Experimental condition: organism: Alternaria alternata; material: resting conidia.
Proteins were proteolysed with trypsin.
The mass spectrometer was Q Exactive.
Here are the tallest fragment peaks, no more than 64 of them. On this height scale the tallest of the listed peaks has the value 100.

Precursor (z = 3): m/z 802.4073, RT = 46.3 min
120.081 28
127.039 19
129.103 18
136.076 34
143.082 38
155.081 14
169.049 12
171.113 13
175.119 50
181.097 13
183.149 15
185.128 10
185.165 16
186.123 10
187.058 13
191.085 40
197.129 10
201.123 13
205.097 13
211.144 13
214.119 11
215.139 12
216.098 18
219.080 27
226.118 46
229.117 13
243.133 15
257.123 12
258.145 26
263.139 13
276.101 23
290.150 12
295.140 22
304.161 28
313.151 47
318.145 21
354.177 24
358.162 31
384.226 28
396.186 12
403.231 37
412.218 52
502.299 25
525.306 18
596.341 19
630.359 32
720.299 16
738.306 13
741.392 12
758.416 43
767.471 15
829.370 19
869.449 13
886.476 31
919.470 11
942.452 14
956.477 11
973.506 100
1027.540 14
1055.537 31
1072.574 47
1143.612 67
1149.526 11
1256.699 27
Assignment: SMGFDSIPTNVIAVSQQQVVER
Confidence: 0.99
PTMs: none
Formula: C103H169N29O35S
Theoretical neutral mass: 2404.2057 Da
Share of listed intensity explained: 67%
Backbone bonds with an ion: 14 of 21
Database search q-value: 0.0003
Peak labels:
175.119,y1
304.161,y2
403.231,y3
502.299,y4
630.359,y5
758.416,y6
886.476,y7
973.506,y8
1072.574,y9
1143.612,y10
1256.699,y11
219.080,b2
276.101,b3
738.306,b7
1149.526,b11
741.392,y6-NH3
869.449,y7-NH3
956.477,y8-NH3
720.299,b7-H2O
191.085,a2
171.113,internal AV
183.149,internal IP-CO
185.128,internal IA
186.123,internal NV-CO
201.123,internal SI
205.097,internal GF
211.144,internal IP
214.119,internal NV
216.098,internal TN
229.117,internal VE
257.123,internal QQ
258.145,internal AVS
295.140,internal PTN-H2O
313.151,internal PTN
412.218,internal PTNV
525.306,internal PTNVI
596.341,internal PTNVIA
120.081,F immonium